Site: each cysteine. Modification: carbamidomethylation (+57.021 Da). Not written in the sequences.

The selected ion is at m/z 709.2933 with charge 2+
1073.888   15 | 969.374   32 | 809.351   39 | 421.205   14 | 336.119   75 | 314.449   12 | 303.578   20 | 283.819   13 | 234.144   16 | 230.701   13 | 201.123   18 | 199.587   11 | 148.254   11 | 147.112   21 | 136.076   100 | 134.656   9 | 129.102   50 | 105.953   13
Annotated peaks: {"147.112": "y1 +K", "234.144": "y2 +S", "809.351": "y7", "969.374": "y8 +C", "336.119": "b3 +YGD", "129.102": "y1-H2O", "136.076": "imm Y"}
Putative peptide: YGDLCSTEEESK (0.90)
Formula: C57H88N14O26S | Monoisotopic mass: 1416.5715 Da | Matched intensity: 69% | Backbone bonds with an ion: 5 of 11 | Protein match: Profilin (H312_01450, A0A059F1K7) | Position in protein: 42-53 | Precursor neutral mass: 1416.572 Da

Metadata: Sample species: Anncaliia algerae. Sample conditions: material: purified polar tubes from germinated spores; extract: 2.5% SDS extract. Digestion protease: trypsin. Fragmentation: HCD; instrument: Q Exactive HF.